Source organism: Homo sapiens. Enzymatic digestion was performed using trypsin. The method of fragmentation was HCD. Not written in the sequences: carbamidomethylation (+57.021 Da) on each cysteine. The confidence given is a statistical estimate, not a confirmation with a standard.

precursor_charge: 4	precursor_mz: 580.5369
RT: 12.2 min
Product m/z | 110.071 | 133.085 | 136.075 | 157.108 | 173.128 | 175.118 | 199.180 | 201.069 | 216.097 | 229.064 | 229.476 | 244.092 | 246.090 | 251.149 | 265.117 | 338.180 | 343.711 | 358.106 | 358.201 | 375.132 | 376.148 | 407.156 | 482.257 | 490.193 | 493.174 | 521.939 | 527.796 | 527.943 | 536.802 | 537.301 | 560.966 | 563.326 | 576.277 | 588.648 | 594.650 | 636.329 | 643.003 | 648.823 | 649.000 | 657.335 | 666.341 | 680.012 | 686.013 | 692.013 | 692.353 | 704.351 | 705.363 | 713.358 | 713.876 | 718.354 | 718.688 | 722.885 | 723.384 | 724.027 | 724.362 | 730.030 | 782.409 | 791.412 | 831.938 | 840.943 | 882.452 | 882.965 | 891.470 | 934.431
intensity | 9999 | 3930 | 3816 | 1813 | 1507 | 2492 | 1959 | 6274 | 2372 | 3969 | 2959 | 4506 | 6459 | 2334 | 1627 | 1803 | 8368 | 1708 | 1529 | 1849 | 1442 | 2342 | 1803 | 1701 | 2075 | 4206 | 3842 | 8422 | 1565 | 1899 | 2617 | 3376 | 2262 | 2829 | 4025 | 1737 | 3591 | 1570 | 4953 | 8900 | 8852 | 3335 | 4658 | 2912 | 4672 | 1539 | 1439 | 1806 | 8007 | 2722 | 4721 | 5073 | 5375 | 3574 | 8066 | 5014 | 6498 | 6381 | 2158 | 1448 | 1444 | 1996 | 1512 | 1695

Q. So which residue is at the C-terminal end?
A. Arginine, R.

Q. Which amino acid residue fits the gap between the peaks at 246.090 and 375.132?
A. A residue mass of 129.043, that of glutamate (E), matches the observed gap of 129.042.

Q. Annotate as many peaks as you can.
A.
- y1 +R, 175.118
- y5++, 343.711
- y5+++, 229.476
- y9++, 536.802
- y9+++, 358.201
- y12++ +GSD, 666.341
- y13++ +L, 722.885
- y13+++, 482.257
- y14++ +H, 791.412
- y14+++, 527.943
- y15++ +V, 840.943
- y15+++, 560.966
- y16++ +T, 891.470
- y16+++, 594.650
- y17+++ +Y, 649.000
- y18+++ +E, 692.013
- y19+++ +N, 730.030
- b2 +MN, 246.090
- b3 +E, 375.132
- y1-H2O, 157.108
- y9-H2O++, 527.796
- y12-H2O++, 657.335
- y13-H2O++, 713.876
- y14-H2O++, 782.409
- y15-H2O++, 831.938
- b2-NH3, 229.064
- b3-NH3, 358.106
- precursor-NH3++++, 576.277
- int(NE-CO), 216.097
- int(NE), 244.092
- int(HL), 251.149
- int(YT), 265.117
- int(TVH), 338.180
- int(NEY), 407.156
- immonium H, 110.071
- immonium Y, 136.075
- y9++ iso1, 537.301
- y18+++ iso1, 692.353
- y13++ iso1, 723.384

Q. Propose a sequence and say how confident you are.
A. {"MNEYTVHLGSDTLGDRRAQR": "99%"}